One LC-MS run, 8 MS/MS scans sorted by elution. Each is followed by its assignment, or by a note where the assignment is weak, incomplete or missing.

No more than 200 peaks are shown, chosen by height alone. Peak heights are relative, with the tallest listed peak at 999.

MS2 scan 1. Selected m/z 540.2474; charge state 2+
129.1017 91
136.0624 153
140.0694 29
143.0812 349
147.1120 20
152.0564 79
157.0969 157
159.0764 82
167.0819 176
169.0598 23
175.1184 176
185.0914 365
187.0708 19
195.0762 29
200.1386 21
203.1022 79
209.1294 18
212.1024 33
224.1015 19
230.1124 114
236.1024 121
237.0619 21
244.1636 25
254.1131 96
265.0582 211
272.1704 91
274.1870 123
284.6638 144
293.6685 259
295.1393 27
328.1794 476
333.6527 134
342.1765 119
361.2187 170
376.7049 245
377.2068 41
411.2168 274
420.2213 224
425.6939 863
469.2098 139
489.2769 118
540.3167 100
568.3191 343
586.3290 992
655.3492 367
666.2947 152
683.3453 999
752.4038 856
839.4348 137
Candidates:
  AASPS[+79.9663]PQSVR, probability 0.99
Peak identities:
143.08: b2
157.10: internal SP-CO
159.08: internal AS
167.08: internal SP-H2O
175.12: y1
185.09: internal SP
212.10: b3-H2O
230.11: b3
237.06: internal PS[+79.9663]-CO
265.06: internal PS[+79.9663]
274.19: y2
284.66: y5-H2O^2+
293.67: y5^2+
328.18: y6-H3PO4^2+
361.22: y3
376.70: y7-H3PO4^2+
377.21: y7-H3PO4^2+ 13C
420.22: y8-H3PO4^2+
425.69: y7^2+
469.21: y8^2+
489.28: y4
568.32: y5-H2O
586.33: y5
655.35: y6-H3PO4
752.40: y7-H3PO4
839.43: y8-H3PO4

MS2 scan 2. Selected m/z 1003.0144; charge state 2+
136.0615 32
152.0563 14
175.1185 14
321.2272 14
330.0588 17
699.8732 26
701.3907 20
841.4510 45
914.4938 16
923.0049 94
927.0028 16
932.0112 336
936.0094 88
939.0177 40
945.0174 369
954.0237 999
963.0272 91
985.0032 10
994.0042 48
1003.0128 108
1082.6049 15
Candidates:
  KPLTS[+79.9663]SSAAPQRPISTQR, probability 0.55
  KPLT[+79.9663]SSSAAPQRPISTQR, probability 0.25
  KPLTSSS[+79.9663]AAPQRPISTQR, probability 0.05
The doubt is over which residue is modified.
Peak identities, assuming the first:
175.12: y1
321.23: b3-H2O
699.87: y13^2+
701.39: y6
841.45: y16-H3PO4^2+
954.02: prec-H3PO4^2+
994.00: prec-H2O^2+
1003.01: prec^2+
1082.60: y9

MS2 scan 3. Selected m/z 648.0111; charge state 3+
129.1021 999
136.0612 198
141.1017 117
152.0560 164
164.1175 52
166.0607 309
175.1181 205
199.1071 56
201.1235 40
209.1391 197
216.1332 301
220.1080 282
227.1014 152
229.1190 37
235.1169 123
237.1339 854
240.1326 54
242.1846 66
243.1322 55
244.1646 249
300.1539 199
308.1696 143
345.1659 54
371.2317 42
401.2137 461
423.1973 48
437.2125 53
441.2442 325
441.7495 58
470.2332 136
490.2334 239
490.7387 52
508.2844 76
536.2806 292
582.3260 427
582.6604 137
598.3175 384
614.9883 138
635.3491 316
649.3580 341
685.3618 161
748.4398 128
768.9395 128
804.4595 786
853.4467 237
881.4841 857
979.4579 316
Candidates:
  VHADLVISKPVSKS[+79.9663]PER, probability 0.98
Peak identities:
175.12: y1
199.11: internal PE-CO
201.12: internal IS
209.14: a2
216.13: internal SK
227.10: internal PE
229.12: internal DL
237.13: b2
300.15: internal ADL
308.17: b3
401.21: y3
423.20: b4
437.21: internal HADL
441.24: y8-H3PO4^2+
441.75: y8-H3PO4^2+ 13C
470.23: y4-H3PO4
490.23: y8^2+
490.74: y8^2+ 13C
508.28: a5
536.28: b5
614.99: y16^3+
635.35: b6
685.36: y6-H3PO4
748.44: b7
768.94: y14-H3PO4^2+
804.46: y15-H3PO4^2+
853.45: y15^2+
881.48: y8-H3PO4
979.46: y8

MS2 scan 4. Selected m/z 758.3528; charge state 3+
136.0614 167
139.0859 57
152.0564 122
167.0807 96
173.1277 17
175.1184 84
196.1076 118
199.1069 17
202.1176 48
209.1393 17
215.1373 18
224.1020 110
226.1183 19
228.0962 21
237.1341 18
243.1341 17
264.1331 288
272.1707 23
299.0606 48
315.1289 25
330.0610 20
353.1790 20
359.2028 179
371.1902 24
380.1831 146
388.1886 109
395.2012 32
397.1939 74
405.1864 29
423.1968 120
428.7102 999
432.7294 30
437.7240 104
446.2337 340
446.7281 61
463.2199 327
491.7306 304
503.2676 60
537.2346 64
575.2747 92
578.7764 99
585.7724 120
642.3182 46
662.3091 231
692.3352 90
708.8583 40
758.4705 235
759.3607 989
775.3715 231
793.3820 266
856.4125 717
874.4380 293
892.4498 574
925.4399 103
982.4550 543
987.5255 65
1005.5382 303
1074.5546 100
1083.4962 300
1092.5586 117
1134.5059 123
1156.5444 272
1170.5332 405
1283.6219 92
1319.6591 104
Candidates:
  TPSHPTATVLSTGS[+79.9663]PPSESPSR, probability 0.99
Peak identities:
175.12: y1
199.11: b2
359.20: y3
371.19: internal PTAT
380.18: y7^2+
388.19: b8-H2O^2+
395.20: a4
397.19: b8^2+
405.19: b4-H2O
423.20: b4
428.71: y8^2+
437.72: b9-H2O^2+
446.23: y4
446.73: b9^2+
463.22: y9-H3PO4^2+
491.73: y10-H3PO4^2+
503.27: b10^2+
575.27: y5
585.77: y12-H3PO4^2+
642.32: y13-H3PO4^2+
662.31: y6
692.34: b7
708.86: b15-H3PO4^2+
775.37: b8-H2O
793.38: b8
856.41: y8
874.44: b9-H2O
892.45: b9
925.44: y9-H3PO4
982.46: y10-H3PO4
987.53: b10-H2O
1005.54: b10
1074.55: b11-H2O
1083.50: y11-H3PO4
1092.56: b11
1170.53: y12-H3PO4
1283.62: y13-H3PO4
1319.66: b14-H3PO4

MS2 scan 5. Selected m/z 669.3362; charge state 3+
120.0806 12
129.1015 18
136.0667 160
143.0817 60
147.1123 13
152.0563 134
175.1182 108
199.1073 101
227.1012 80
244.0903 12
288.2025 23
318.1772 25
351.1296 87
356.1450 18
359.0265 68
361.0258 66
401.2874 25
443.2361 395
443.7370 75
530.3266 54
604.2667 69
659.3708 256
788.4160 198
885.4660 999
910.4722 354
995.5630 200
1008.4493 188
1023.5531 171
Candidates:
  ASS[+79.9663]RLENLGIPEEELLR, probability 0.55
  AS[+79.9663]SRLENLGIPEEELLR, probability 0.45
The doubt is over which residue is modified.
Peak identities, assuming the first:
175.12: y1
199.11: internal PE-CO
227.10: internal PE
244.09: internal EN
288.20: y2
356.15: internal PEE
401.29: y3
443.24: y7^2+
443.74: y7^2+ 13C
530.33: y4
659.37: y5
788.42: y6
885.47: y7
910.47: b9-H3PO4
1008.45: b9
1023.55: b10-H3PO4

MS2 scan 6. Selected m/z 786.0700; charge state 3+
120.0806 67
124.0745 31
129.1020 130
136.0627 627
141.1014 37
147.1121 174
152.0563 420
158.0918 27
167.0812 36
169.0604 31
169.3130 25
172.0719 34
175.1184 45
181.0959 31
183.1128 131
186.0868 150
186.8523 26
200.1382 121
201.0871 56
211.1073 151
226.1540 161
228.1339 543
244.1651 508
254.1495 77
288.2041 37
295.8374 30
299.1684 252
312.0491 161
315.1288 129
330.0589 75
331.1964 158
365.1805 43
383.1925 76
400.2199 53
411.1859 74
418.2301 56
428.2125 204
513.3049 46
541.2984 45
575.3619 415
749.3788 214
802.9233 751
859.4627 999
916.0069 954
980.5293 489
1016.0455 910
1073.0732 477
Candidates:
  INAELLFRPTALS[+79.9663]TPSFSSPK, probability 0.50
  INAELLFRPTALST[+79.9663]PSFSSPK, probability 0.45
  INAELLFRPT[+79.9663]ALSTPSFSSPK, probability 0.05
The doubt is over which residue is modified.
Peak identities, assuming the first:
120.08: imm F
129.10: y1-H2O
147.11: y1
158.09: internal NA-CO
186.09: internal NA
200.14: a2
201.09: internal AE
211.11: b2-NH3
226.15: y2-H2O
228.13: b2
244.17: y2
299.17: b3
315.13: internal NAE
331.20: y3
400.22: y4-H2O
411.19: b4-NH3
418.23: y4
428.21: b4
513.30: a5
541.30: b5
749.38: y7
802.92: y15-H3PO4^2+
859.46: y16-H3PO4^2+
916.01: y17-H3PO4^2+
980.53: y18-H3PO4^2+
1016.05: y19-H3PO4^2+
1073.07: y20-H3PO4^2+

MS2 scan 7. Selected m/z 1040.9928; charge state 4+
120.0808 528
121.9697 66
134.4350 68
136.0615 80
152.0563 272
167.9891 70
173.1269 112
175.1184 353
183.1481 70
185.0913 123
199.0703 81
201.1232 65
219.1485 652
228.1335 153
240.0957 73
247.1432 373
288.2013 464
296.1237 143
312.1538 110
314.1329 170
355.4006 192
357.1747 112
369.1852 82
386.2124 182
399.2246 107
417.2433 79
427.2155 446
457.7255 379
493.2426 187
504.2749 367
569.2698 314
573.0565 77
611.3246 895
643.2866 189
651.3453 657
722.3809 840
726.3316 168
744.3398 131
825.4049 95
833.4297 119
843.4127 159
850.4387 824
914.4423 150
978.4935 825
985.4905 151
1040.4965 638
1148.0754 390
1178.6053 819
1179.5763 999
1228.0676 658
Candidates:
  VFPSEITDTVAASTAQSPGM[+15.9949]NLS[+79.9663]HSASSLSLQQAFSELR, probability 0.20
  VFPSEITDTVAASTAQSPGM[+15.9949]NLSHS[+79.9663]ASSLSLQQAFSELR, probability 0.20
  VFPSEITDTVAASTAQSPGM[+15.9949]NLSHSAS[+79.9663]SLSLQQAFSELR, probability 0.20
  VFPSEITDTVAASTAQS[+79.9663]PGM[+15.9949]NLSHSASSLSLQQAFSELR, probability 0.10
The doubt is over which residue is modified.
Peak identities, assuming the first:
120.08: imm F
173.13: internal TV-CO
175.12: y1
185.09: internal PS
201.12: internal TV
219.15: a2
228.13: internal NL
247.14: b2
288.20: y2
296.12: internal PSE-H2O
314.13: internal PSE
417.24: y3
427.22: internal PSEI
504.27: y4
643.29: internal PSEITD
651.35: y5
722.38: y6
850.44: y7
978.49: y8
1178.61: y10
1179.58: y22-H3PO4^2+

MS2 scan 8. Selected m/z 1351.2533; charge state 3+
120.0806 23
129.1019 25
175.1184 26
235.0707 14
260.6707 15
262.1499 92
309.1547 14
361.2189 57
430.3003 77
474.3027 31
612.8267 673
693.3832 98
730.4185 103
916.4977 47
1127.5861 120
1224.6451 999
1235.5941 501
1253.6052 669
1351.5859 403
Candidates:
  KFDS[+79.9663]VAFGESQSEDEQFENDLETDPPNWQQLVSR, probability 0.20
  KFDSVAFGES[+79.9663]QSEDEQFENDLETDPPNWQQLVSR, probability 0.15
  KFDSVAFGESQS[+79.9663]EDEQFENDLETDPPNWQQLVSR, probability 0.15
  KFDSVAFGESQSEDEQFENDLET[+79.9663]DPPNWQQLVSR, probability 0.10
The doubt is over which residue is modified.
Peak identities, assuming the first:
120.08: imm F
175.12: y1
262.15: y2
309.15: internal PPN
361.22: y3
474.30: y4
612.83: y10^2+
730.42: y6
916.50: y7
1127.59: y9
1224.65: y10

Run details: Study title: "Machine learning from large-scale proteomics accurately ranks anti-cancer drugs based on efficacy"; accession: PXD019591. Sample from Homo sapiens. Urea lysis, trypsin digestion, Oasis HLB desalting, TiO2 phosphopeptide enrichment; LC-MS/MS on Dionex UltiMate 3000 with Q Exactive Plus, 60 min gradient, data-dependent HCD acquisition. Sample conditions: material: cancer cell line. Protein digestion was performed with trypsin. For these measurements the instrument was Q Exactive Plus.